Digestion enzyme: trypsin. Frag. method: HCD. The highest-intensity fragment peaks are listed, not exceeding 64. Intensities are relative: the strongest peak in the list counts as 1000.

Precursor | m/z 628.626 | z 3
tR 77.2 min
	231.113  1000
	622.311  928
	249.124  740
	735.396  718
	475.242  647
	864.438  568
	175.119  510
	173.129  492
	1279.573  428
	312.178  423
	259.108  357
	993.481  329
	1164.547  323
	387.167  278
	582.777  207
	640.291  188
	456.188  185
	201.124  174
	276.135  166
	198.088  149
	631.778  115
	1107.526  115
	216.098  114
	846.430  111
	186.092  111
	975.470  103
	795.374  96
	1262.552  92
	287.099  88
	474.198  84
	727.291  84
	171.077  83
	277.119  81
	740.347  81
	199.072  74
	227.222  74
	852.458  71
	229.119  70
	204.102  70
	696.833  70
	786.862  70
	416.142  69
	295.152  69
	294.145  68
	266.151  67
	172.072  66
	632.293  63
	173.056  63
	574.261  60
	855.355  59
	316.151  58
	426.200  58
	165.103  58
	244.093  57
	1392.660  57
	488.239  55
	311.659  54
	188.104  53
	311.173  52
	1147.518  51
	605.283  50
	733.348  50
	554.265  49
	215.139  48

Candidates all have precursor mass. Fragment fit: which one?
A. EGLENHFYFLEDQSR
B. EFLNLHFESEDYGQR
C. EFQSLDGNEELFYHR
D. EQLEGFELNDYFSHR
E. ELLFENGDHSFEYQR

The peptide is EFQSLDGNEELFYHR (C). A count of matched b and y ions gives 1 for A, 2 for B, 19 for C, 2 for D and 1 for E.

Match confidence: confident
Identified fragments: 172.072 is int. GN | 173.056 is int. DG | 173.129 is int. SL-CO | 175.119 is y1 | 188.104 is int. QS-CO | 198.088 is int. QS-H2O | 201.124 is int. SL | 216.098 is int. QS | 229.119 is int. LD | 244.093 is int. NE | 249.124 is a2 | 259.108 is b2-H2O | 276.135 is int. FQ | 277.119 is b2 | 287.099 is int. DGN | 295.152 is y2-NH3 | 311.659 is y4²⁺ | 312.178 is y2 | 316.151 is int. SLD | 387.167 is b3-H2O | 416.142 is int. DGNE | 474.198 is b4-H2O | 475.242 is y3 | 488.239 is y7-H2O²⁺ | 554.265 is y8²⁺ | 574.261 is y9-NH3²⁺ | 582.777 is y9²⁺ | 622.311 is y4 | 631.778 is y10-NH3²⁺ | 640.291 is y10²⁺ | 696.833 is y11²⁺ | 735.396 is y5 | 740.347 is y12²⁺ | 795.374 is y13-H2O²⁺ | 846.430 is y6-H2O | 864.438 is y6 | 975.470 is y7-H2O | 993.481 is y7 | 1107.526 is y8 | 1147.518 is y9-NH3 | 1164.547 is y9 | 1262.552 is b11 | 1279.573 is y10 | 1392.660 is y11